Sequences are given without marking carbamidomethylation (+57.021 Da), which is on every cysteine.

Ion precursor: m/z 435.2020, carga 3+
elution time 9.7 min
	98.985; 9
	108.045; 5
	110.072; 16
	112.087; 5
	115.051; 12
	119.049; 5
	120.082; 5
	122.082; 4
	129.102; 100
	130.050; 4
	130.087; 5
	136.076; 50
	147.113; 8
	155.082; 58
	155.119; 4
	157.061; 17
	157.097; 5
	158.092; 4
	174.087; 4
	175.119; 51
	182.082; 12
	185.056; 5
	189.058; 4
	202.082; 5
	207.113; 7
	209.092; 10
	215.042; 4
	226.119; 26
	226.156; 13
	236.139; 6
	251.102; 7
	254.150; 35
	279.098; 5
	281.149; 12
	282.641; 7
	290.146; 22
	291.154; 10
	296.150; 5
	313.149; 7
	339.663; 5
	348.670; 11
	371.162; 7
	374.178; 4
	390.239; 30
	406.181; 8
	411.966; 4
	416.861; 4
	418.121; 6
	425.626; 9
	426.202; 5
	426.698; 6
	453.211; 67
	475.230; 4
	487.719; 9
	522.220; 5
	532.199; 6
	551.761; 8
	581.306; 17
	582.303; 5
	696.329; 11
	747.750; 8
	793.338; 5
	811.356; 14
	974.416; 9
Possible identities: {"SNKYDDKYDR": "high, 99%"}
PTMs: none | Elemental formula: C55H82N16O21 | Calculated mass: 1302.5840 Da | Precursor error: +0.1 ppm | Share of listed intensity explained: 43% | Bonds covered: 8 of 9 | Species: Plasmodium falciparum
Interpreted peaks:
112.087 → imm. R-NH3
136.076 → imm. Y
158.092 → y1-NH3
174.087 → a2
175.119 → y1
185.056 → b2-NH3
202.082 → b2
251.102 → int(YD-CO)
279.098 → int(YD)
282.641 → y4-NH3++
290.146 → y2
291.154 → y4++
313.149 → b3-NH3
339.663 → y5-H2O++
348.670 → y5++
406.181 → y6++
426.202 → b7++
453.211 → y3
475.230 → b4-H2O
487.719 → y7++
522.220 → int(KYDD)
551.761 → y8++
581.306 → y4
696.329 → y5
793.338 → y6-H2O
811.356 → y6
974.416 → y7

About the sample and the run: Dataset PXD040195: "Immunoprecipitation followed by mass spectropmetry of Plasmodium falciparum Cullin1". The sample was obtained from Plasmodium falciparum 3D7. The sample: material: parasite lysate (asexual erythrocytic stages); genotype: GFP-expressing control; treatment: GFP-Trap immunoprecipitation; time: asynchronous culture; medium: RPMI 1640-albumax with human erythrocytes; extract: GFP-Trap eluate, in-gel tryptic digest. Protein cleavage by trypsin. The fragmentation method was HCD, and the measurements were made on Q Exactive HF.